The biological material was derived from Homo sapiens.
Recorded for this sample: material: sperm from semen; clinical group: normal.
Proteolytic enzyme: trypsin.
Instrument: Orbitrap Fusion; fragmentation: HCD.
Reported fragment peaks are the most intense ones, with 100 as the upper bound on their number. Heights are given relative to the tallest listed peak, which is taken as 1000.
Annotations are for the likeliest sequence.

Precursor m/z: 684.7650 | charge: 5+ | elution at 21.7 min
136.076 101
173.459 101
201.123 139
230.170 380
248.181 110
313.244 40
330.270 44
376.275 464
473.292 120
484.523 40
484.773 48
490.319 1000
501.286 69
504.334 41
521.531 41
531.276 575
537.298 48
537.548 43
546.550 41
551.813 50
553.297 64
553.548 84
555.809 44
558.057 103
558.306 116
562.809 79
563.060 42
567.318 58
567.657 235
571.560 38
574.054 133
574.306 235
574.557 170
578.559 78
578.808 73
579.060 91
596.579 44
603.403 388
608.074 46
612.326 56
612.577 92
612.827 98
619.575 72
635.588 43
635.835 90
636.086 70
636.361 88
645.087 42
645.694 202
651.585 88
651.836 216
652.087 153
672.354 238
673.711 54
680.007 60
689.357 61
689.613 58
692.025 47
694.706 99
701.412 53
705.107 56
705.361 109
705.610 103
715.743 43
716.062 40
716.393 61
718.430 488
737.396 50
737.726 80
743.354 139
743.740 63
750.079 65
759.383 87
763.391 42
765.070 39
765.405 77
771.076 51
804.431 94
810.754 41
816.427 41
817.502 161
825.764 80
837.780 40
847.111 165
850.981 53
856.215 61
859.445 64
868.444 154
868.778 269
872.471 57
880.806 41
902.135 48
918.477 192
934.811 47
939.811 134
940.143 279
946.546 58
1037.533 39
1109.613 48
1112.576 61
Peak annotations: 136.076 (immonium Y); 230.170 (whole tag); 376.275 (y1); 473.292 (y2-17); 490.319 (y2); 531.276 (b2); 567.657 (b9^3); 603.403 (y3); 645.694 (b11^3); 672.354 (b8^2); 694.706 (b12^3); 718.430 (y4); 737.396 (b13^3); 737.726 (b13^3 13C); 743.354 (b4); 771.076 (b14^3); 817.502 (y5); 850.981 (b9^2); 868.444 (b16^3); 868.778 (b16^3 13C); 939.811 (b18^3); 940.143 (b18^3 13C); 946.546 (y6); 1109.613 (y7)
Likeliest peptide: (tmt)-WDPDK(tmt)AGDK(tmt)PHM(ox)QTYEVDLNK(tmt)
Posterior probability: 99%
Next best: n/a
Chemical formula: C141[13C]16H243N33[15N]4O45S
Monoisotopic mass: 3418.8003 Da
Cleavages seen: 14 of 20
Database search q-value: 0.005
Protein: Succinate dehydrogenase [ubiquinone] iron-sulfur subunit, mitochondrial (SDHB, P21912)
Protein's organism: Homo sapiens
Precursor neutral mass: 3418.789 Da
Residues the ladder does not order: W1-D2, P3-D4, K5-D8, P10-H11